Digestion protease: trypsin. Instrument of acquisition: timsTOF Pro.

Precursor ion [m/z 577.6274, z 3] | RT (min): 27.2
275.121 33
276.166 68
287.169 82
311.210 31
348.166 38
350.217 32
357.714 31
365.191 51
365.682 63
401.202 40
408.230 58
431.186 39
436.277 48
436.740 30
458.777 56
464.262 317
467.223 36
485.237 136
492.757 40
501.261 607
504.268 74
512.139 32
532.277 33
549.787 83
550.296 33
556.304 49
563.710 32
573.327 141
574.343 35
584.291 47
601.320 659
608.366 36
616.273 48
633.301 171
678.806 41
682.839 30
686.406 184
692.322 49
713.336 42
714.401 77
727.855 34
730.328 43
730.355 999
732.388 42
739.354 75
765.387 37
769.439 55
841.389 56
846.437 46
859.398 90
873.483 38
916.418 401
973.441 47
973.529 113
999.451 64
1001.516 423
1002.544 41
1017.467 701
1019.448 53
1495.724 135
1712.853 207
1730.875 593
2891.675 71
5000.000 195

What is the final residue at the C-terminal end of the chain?
Arginine (R)

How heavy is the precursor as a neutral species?
Taking the proton mass 1.00728 off the m/z and then multiplying by 3 gives 1729.860 Da.

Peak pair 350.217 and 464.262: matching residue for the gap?
Here the gap is 114.045, a match for asparagine (N) with its residue mass of 114.043.

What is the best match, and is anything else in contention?
HVINHLTGEPMPETR
Probability: 0.99

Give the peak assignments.
  276.17 y(2)
  350.22 b(3)
  365.19 int(INH)
  365.68 y(6)²⁺
  401.20 int(LTGE)
  408.23 b(7)²⁺
  436.74 b(8)²⁺
  464.26 b(4)
  485.24 y(4)-NH3
  501.26 b(9)²⁺
  549.79 b(10)²⁺
  573.33 a(5)
  584.29 b(5)-NH3
  601.32 b(5)
  616.27 y(5)-NH3
  633.30 y(5)
  686.41 a(6)
  714.40 b(6)
  730.36 y(6)
  739.35 y(13)-NH3²⁺
  841.39 y(7)-H2O
  859.40 y(7)
  916.42 y(8)
  999.45 y(9)-H2O
  1001.52 b(9)
  1017.47 y(9)

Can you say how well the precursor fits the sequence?
Theory gives m/z 577.6263; the error is then +2.0 ppm.

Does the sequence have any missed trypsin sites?
Missed cleavages: none.

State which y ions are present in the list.
y2, y5, y6, y7, y8 and y9.